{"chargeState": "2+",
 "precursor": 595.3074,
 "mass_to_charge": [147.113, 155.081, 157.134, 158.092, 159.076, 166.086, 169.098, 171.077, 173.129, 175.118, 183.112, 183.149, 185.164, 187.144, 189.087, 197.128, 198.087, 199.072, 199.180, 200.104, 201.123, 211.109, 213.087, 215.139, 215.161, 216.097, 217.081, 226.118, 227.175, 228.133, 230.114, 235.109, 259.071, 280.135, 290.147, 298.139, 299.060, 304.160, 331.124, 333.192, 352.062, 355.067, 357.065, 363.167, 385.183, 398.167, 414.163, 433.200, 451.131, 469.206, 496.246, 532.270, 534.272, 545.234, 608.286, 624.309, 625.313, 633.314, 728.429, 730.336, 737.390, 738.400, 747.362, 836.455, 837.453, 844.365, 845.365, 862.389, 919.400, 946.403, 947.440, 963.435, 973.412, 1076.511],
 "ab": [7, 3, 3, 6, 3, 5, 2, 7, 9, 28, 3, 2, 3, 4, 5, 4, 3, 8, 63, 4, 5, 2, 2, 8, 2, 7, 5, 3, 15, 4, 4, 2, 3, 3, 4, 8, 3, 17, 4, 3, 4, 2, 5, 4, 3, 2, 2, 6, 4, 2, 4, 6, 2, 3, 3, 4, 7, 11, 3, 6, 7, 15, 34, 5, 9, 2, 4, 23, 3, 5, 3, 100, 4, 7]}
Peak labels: y1 +R = 175.118, y2 +E = 304.160, y3 +E = 433.200, y4 +V = 532.270, y5 +T = 633.314, y6 +N = 747.362, y7 +D = 862.389, y8 +T = 963.435, y9 +I = 1076.511, b2 +LI = 227.175, y1-NH3 = 158.092, y6-NH3 = 730.336, y7-NH3 = 845.365, y8-NH3 = 946.403, a2 = 199.180, internal TV-CO = 173.129, internal TV-H2O = 183.112, internal IT-CO = 187.144, internal TD-CO = 189.087, internal IT-H2O = 197.128, internal NT-H2O = 198.087, internal TD-H2O = 199.072, internal TV = 201.123, internal IT = 215.139, internal NT = 216.097, internal TD = 217.081, internal TDN = 331.124
Assignment: LITDNTVEER [almost certain, 99%]
Chemical formula: C49H84N14O20 | Calculated monoisotopic mass: 1188.5986 Da | Share of listed intensity explained: 68% | Bonds covered: 9 of 9 | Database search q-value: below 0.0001 | Organism: Homo sapiens

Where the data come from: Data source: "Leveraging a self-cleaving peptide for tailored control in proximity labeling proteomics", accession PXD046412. This sample is of Homo sapiens origin. Sample conditions: material: cells; extract: streptavidin pull-down of biotinylated proteins. The peptides result from digestion with trypsin. MS/MS acquired on Q Exactive HF. Processing: isotope clusters collapsed and converted to charge 1; other peaks left as measured.